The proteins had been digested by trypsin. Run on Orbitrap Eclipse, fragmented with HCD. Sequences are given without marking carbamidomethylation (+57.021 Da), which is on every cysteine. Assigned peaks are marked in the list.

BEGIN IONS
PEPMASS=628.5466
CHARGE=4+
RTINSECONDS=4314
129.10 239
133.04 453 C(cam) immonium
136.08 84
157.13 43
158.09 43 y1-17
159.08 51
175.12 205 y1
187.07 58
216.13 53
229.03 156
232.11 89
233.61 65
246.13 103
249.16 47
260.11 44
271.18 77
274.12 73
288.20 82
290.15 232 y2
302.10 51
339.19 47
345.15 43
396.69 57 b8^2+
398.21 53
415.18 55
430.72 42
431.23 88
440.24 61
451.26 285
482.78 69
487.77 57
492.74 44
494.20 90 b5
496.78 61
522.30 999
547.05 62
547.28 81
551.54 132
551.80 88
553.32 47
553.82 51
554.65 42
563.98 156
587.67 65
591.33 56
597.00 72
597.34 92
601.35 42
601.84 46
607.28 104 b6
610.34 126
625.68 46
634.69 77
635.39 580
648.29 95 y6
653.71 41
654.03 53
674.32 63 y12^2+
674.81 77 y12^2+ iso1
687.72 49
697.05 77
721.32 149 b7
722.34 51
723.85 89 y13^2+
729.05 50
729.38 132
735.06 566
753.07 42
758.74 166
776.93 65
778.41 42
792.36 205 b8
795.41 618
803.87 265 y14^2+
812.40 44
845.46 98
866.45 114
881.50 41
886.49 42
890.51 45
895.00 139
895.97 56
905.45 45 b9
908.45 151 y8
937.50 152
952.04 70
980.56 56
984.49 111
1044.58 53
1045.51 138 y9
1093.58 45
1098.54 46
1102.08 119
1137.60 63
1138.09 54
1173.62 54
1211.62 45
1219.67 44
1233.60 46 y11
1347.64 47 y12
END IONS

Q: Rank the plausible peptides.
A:
#1 GHDSPINAICVNSTHIFTAADDR (0.99)
Further peaks fit a co-eluting peptide: NSKPIHTTILNPHVHVIGEDAACIAYIR (5+), giving y2 288.20, y3 451.26, y4 522.30, y5 635.39, y7 866.45, b11 1219.67